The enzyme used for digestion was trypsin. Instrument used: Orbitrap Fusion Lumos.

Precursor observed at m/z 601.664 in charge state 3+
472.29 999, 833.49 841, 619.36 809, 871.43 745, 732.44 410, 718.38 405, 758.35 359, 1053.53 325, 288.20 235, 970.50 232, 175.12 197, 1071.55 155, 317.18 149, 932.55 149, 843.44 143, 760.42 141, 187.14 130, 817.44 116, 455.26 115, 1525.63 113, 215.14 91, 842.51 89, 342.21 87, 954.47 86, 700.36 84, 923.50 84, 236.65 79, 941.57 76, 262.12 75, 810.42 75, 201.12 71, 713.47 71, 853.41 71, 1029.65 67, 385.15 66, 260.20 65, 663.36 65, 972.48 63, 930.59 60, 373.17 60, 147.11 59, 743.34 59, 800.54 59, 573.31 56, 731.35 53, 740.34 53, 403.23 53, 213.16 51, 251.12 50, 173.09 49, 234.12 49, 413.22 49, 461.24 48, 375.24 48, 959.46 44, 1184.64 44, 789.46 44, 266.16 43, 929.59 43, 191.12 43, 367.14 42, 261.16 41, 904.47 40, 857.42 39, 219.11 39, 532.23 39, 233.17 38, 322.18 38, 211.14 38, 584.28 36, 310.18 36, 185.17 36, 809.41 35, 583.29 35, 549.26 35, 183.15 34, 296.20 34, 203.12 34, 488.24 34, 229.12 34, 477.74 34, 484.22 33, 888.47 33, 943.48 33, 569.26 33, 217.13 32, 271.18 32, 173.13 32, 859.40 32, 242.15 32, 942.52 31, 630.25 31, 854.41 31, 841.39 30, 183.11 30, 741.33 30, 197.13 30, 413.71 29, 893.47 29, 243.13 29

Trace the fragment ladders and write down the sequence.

The precursor's neutral mass is 1801.970 Da, given m/z 601.664 and charge 3+.

Stepping through the y ions from the C-terminus, beginning from water plus a proton (19.018):
y1 175.12: +156.10 = R
y2 288.20: +113.08 = L/I
y3 375.24: +87.04 = S
y4 472.29: +97.05 = P
y5 619.36: +147.07 = F
y6 732.44: +113.08 = L/I
y7 833.49: +101.05 = T
y8 932.55: +99.06 = V
Step from the final y ion to the whole peptide (MH+): 870.43 = residues left unassigned

b ions: N-terminus first, starting mass one proton (1.007):
b2 266.16: +265.15 = a gap that could be H + K
b3 413.22: +147.06 = F
b ion 758.35: +345.13 = residues left unassigned
b ion 871.43: +113.08 = L/I
b ion 970.50: +99.07 = V
b ion 1071.55: +101.05 = T
b ion 1184.64: +113.09 = L/I

From these steps alone: <gap 265.15>F<gap 345.13>LVTLFPSLR. Any L could be I.

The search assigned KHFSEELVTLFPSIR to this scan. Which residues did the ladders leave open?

Gap 265.15 -> KH (265.154)
Gap 345.13 -> SEE (345.117)
Whole peptide: calculated 1801.973 Da, measured 1801.970.

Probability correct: 0.99
Annotation:
y(1)	175.12
y(2)	288.20
y(3)	375.24
y(4)	472.29
y(4)^2	236.65
y(5)	619.36
y(5)^2	310.18
y(6)	732.44
y(7)	833.49
y(8)	932.55
b(2)	266.16
b(3)	413.22
b(6)	758.35
b(7)	871.43
b(8)	970.50
b(9)	1071.55
b(10)	1184.64
y(2)-17	271.18
y(4)-17	455.26
y(13)-18^2	760.42
b(6)-18	740.34
b(6)-17	741.33
b(7)-18	853.41
b(7)-17	854.41
b(9)-18	1053.53
a(7)	843.44
internal-VT-28	173.13
internal-VT-18	183.11
internal-LV-28	185.17
internal-TL-28	187.14
internal-TL-18	197.13
internal-VT	201.12
internal-LV	213.16
internal-TL	215.14
internal-LF-28	233.17
internal-EL	243.13
internal-LF	261.16
internal-ELV	342.21